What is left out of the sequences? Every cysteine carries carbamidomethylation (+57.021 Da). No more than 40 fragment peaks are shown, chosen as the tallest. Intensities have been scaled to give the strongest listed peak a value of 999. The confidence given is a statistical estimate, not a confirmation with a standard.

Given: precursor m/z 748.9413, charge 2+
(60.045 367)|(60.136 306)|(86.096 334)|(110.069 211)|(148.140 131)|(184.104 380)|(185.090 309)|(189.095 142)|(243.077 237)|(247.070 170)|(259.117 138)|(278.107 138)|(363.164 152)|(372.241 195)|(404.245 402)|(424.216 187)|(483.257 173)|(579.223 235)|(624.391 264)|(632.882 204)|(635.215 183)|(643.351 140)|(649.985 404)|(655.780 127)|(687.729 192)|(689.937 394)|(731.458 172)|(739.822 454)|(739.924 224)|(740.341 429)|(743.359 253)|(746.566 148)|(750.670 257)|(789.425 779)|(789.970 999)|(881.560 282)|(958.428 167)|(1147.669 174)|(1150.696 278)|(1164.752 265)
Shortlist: {"RLTPSLLQPSVASK": "60%", "other": "40%"}
Observed mass: 1495.868 Da
Ion assignments: [(404.245, "y4"), (60.045, "immonium S"), (86.096, "immonium L/I"), (739.924, "precursor-H2O++")]

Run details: Sample: Equus caballus. Protein cleavage by trypsin. Peptide fragmentation: CID.